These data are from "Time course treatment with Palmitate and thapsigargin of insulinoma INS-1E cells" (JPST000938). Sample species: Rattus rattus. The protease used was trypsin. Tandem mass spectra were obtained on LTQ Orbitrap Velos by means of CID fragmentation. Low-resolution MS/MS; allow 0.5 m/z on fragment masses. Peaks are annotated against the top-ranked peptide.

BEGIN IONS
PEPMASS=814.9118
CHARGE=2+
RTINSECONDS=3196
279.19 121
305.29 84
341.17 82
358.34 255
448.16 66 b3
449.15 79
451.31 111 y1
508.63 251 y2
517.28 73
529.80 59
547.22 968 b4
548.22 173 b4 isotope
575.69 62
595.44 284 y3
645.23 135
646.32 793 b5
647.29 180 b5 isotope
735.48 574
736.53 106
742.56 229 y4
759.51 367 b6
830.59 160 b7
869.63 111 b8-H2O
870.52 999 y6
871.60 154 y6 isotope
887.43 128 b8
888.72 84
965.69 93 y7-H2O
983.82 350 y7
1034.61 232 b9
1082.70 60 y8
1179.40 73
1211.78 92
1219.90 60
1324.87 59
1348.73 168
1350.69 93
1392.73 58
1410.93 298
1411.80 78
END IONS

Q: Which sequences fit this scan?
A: [+42.0106]-M[+15.9949]EEVVIAGM[+15.9949]SGK[+304.2054]
Conf.: 99%

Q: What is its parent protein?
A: Fatty acid synthase (Fasn, P12785, Rattus norvegicus), residues 1 to 12.